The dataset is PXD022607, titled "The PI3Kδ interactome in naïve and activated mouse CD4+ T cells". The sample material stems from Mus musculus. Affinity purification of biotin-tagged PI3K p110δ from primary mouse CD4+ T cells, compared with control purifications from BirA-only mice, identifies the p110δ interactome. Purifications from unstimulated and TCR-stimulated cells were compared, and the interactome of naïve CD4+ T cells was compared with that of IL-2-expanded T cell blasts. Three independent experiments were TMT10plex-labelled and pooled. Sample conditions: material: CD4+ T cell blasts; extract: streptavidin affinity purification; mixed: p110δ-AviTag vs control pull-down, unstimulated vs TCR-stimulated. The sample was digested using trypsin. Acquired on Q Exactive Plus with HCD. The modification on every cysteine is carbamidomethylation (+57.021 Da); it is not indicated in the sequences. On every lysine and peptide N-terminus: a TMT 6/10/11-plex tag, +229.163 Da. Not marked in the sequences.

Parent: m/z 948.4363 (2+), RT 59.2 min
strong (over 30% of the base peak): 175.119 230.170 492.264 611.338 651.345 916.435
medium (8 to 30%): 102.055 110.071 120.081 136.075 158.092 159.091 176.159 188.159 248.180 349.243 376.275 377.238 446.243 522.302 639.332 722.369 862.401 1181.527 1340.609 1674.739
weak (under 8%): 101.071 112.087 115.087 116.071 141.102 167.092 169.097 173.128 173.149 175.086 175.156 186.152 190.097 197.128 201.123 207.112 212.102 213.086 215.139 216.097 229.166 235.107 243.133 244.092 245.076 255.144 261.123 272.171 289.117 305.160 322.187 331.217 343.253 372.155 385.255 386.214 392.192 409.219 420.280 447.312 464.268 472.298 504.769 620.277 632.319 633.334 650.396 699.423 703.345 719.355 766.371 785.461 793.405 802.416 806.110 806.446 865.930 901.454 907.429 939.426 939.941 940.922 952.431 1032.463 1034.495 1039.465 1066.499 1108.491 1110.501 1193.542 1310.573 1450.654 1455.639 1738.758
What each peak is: y1 at 175.12, y2 at 322.19, y3 at 409.22, y4 at 522.30, y5 at 651.35, y6 at 766.37, y8 at 952.43, y9 at 1039.47, y10 at 1110.50, b1 at 377.24, b2 at 492.26, b3 at 639.33, y1-NH3 at 158.09, y2-NH3 at 305.16, y3-NH3 at 392.19, y5-H2O at 633.33, y11-CH4SO at 1193.54, y12-CH4SO at 1340.61, y13-CH4SO at 1455.64, b4-CH4SO at 722.37, b5-CH4SO at 793.41, b8-CH4SO at 1066.50, b9-CH4SO at 1181.53, b10-CH4SO at 1310.57, a1 at 349.24, a2 at 464.27, a3 at 611.34, parent-CH4SO^2 at 916.44, parent-H2O^2 at 939.43, internal-ASG at 216.10, immonium E at 102.06, immonium R-NH3 at 112.09, immonium F at 120.08, cleaved tag at 230.17
Leading candidate: FDFM(+15.99)ASGEDELSFR
Match confidence: firm, 99%
Monoisotopic mass: 1894.8610 Da; Intensity explained: 59%; Neutral mass: 1894.858 Da; Residues the ladder does not order: G7-E8